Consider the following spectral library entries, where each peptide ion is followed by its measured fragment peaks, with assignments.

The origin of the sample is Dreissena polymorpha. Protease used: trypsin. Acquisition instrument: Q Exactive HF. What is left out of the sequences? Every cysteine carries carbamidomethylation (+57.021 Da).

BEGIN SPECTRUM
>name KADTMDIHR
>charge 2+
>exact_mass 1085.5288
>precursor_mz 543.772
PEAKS
{84.045, 73}; {84.081, 1000} "immonium K-17"; {86.097, 97} "immonium L/I"; {110.071, 111} "immonium H"; {129.102, 823};
{147.113, 76}; {175.119, 439} "y1"; {223.155, 201}; {251.149, 133}; {425.259, 106} "y3";
{522.797, 121}; {526.284, 94}; {529.779, 244}; {534.800, 409}; {772.373, 91} "y6";
{887.400, 320} "y7"; {958.433, 288} "y8"
END SPECTRUM
Posterior probability: 0.99

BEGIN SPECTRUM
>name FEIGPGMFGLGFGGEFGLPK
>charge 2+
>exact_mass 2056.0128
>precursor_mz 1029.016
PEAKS
{147.113, 127} "y1"; {155.081, 177} "internal GP"; {172.108, 144}; {175.119, 90}; {212.102, 100} "internal GPG";
{216.098, 235}; {226.154, 176} "y2-18"; {227.102, 111}; {242.149, 59}; {244.165, 1000} "y2";
{249.123, 400} "a2"; {267.145, 252}; {277.118, 635} "b2"; {286.121, 118} "internal PGM"; {343.144, 82} "internal GPGM";
{380.231, 77}; {398.200, 83}; {405.195, 78}; {414.211, 151}; {414.270, 168} "y4";
{428.224, 75}; {433.186, 71}; {436.219, 73}; {447.226, 72} "b4"; {456.226, 59};
{462.215, 67}; {490.211, 96} "internal PGMFG"; {511.284, 58}; {561.347, 185}; {575.301, 101};
{603.293, 100} "internal PGMFGL"; {642.303, 105}; {660.316, 58}; {714.327, 64} "b7-18"; {733.417, 81};
{737.363, 100}; {747.352, 104}; {765.354, 161}; {766.345, 58}; {804.425, 258} "y8";
{805.905, 135} "y16^2"; {832.476, 64}; {834.422, 65} "y17^2"; {917.455, 114}; {935.457, 106};
{936.449, 70}; {951.490, 165} "y9"; {1008.513, 645} "y10"; {1082.506, 60}; {1121.596, 171} "y11";
{1171.655, 259}; {1178.619, 547} "y12"; {1215.673, 74}; {1254.573, 59}; {1300.706, 65};
{1325.690, 457} "y13"; {1367.643, 78} "b14"; {1414.792, 98}; {1424.663, 70}; {1456.742, 97};
{1513.765, 88}; {1514.749, 86}; {1610.801, 168} "y16"; {1667.828, 141} "y17"
END SPECTRUM
Posterior probability: 0.99

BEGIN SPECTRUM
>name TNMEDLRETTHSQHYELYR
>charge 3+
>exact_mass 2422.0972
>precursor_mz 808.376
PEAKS
{175.119, 732} "y1"; {181.061, 98}; {216.099, 1000} "b2"; {304.939, 114}; {338.182, 118} "y2";
{440.721, 114} "y6^2"; {441.220, 140}; {451.266, 128} "y3"; {580.308, 395} "y4"; {708.326, 113} "b12^2";
{743.376, 830} "y5"; {758.346, 123}; {763.342, 161} "b13-18^2"; {797.031, 200}; {802.692, 305} "precursor-17^3";
{803.368, 181}; {880.433, 954} "y6"; {916.957, 201} "y14^2"; {917.459, 437} "y14^2 M+1"; {1008.486, 363} "y7";
{1030.481, 119} "y16-17^2"; {1038.996, 148} "y16^2"; {1039.483, 310}; {1080.531, 140}; {1095.525, 612} "y8";
{1104.508, 196} "y17^2"; {1105.017, 338} "y17^2 M+1"; {1147.512, 131}; {1174.513, 123} "b10-17"; {1191.523, 327} "b10";
{1328.587, 121} "b11"
END SPECTRUM
Posterior probability: 0.99

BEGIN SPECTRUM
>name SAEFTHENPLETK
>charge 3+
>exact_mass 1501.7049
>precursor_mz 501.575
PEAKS
{110.072, 273} "immonium H"; {120.081, 201} "immonium F"; {127.087, 188}; {129.102, 413} "y1-18"; {130.087, 152} "y1-17";
{131.082, 1000} "a2"; {136.076, 134}; {144.114, 36}; {147.113, 216} "y1"; {157.134, 61};
{159.076, 352} "b2"; {169.133, 51}; {173.093, 30} "internal AE-28"; {173.129, 64}; {175.119, 259};
{183.150, 67} "internal PL-28"; {185.129, 39}; {195.089, 27}; {199.181, 73}; {201.088, 29} "internal AE";
{201.124, 33}; {211.144, 35} "internal PL"; {212.958, 118}; {222.657, 70}; {226.155, 33};
{227.176, 34}; {230.151, 77} "y2-18"; {231.114, 39} "internal FT-18"; {239.115, 94} "internal TH"; {240.171, 291};
{248.161, 281} "y2"; {249.122, 118} "internal FT"; {257.198, 39}; {267.108, 31} "internal HE"; {268.167, 100};
{340.189, 84} "internal PLE"; {359.193, 111} "y3-18"; {363.142, 30} "internal HEN-18"; {376.193, 25}; {377.203, 30} "y3";
{381.151, 40} "internal HEN"; {381.249, 28}; {443.230, 29}; {451.757, 69}; {454.230, 31} "internal ENPL";
{482.202, 38} "internal THEN"; {484.244, 127} "y8^2"; {490.232, 136}; {515.227, 27} "internal EFTH"; {587.345, 152} "y5";
{603.322, 216}; {626.252, 26}; {629.268, 26}; {641.374, 30}; {642.374, 31};
{688.385, 40}; {701.386, 72} "y6"; {716.403, 333}; {719.353, 28}; {740.296, 133};
{758.309, 121}; {829.495, 34}; {830.428, 112} "y7"; {967.489, 67} "y8"
END SPECTRUM
Posterior probability: 0.99

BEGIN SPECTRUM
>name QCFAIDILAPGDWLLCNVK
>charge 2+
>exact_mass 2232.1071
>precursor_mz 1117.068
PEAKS
{159.091, 57} "immonium W"; {270.107, 70} "internal PGD"; {271.084, 67} "b2-18"; {272.069, 135} "b2-17"; {276.133, 42};
{289.096, 222} "b2"; {308.104, 54} "internal CF"; {328.128, 76}; {342.204, 44} "internal IDI"; {345.155, 41};
{360.225, 45} "y3"; {379.142, 172} "internal CFA"; {391.142, 63}; {396.153, 49}; {413.242, 58} "internal AIDI";
{418.152, 79} "b3-18"; {419.137, 434} "b3-17"; {428.192, 47}; {436.163, 141} "b3"; {447.223, 79} "internal FAID";
{456.188, 62} "internal PGDW"; {489.191, 151} "b4-18"; {490.175, 411} "b4-17"; {492.229, 51} "internal CFAI"; {507.201, 154} "b4";
{520.254, 250} "y4"; {521.251, 51}; {569.270, 110} "internal PGDWL"; {575.268, 58}; {602.271, 60} "b5-18";
{603.259, 191} "b5-17"; {607.252, 78}; {620.287, 64} "b5"; {633.338, 227} "y5"; {682.356, 89} "internal PGDWLL";
{717.299, 182} "b6-18"; {718.291, 154} "b6-17"; {720.342, 41}; {735.308, 120} "b6"; {746.422, 109} "y6";
{753.389, 55}; {830.407, 77}; {831.375, 51} "b7-17"; {842.386, 53}; {848.395, 76} "b7";
{932.500, 207} "y7"; {943.473, 47} "b8-18"; {956.426, 58}; {1014.504, 63} "b9-18"; {1027.486, 56};
{1055.496, 102}; {1104.544, 67} "y9"; {1126.537, 49}; {1146.572, 42}; {1184.578, 85} "y10-17";
{1201.601, 1000} "y10"; {1272.638, 398} "y11"; {1298.656, 55}; {1315.660, 64}; {1385.721, 241} "y12";
{1498.804, 79} "y13"; {1613.836, 187} "y14"; {1616.874, 82}; {1726.921, 53} "y15"
END SPECTRUM
Posterior probability: 0.90

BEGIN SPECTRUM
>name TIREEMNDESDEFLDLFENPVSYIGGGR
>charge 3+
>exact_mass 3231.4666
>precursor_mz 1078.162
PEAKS
{233.165, 139} "internal FL-28"; {245.077, 129} "internal DE"; {261.159, 127} "internal FL"; {277.120, 50} "internal EF"; {284.160, 42} "internal PVS";
{289.161, 58} "y3"; {312.154, 50}; {332.112, 44}; {346.182, 479} "y4"; {371.238, 44} "b3";
{376.185, 181} "internal FLD"; {391.163, 44} "internal FEN"; {459.269, 251} "y5"; {505.229, 45} "internal DEFL"; {622.332, 216} "y6";
{629.326, 60} "b5"; {660.761, 60} "b11^2"; {661.273, 46}; {709.364, 420} "y7"; {760.365, 45} "b6";
{761.362, 46}; {808.420, 75} "y8"; {868.474, 47}; {874.405, 130} "b7"; {888.443, 42} "y9-17";
{905.485, 1000} "y9"; {989.429, 187} "b8"; {1019.529, 647} "y10"; {1021.515, 50}; {1030.488, 54};
{1118.480, 180} "b9"; {1131.546, 61} "y11-17"; {1148.575, 541} "y11"; {1191.621, 60}; {1206.507, 50};
{1223.599, 49}; {1278.613, 69} "y12-17"; {1295.636, 491} "y12"; {1320.536, 251} "b11"; {1408.710, 134} "y13";
{1449.579, 391} "b12"; {1523.747, 211} "y14"; {1596.663, 134} "b13"; {1710.737, 63}; {1824.803, 226};
{1825.762, 206}; {1938.876, 64}
END SPECTRUM
Posterior probability: 0.99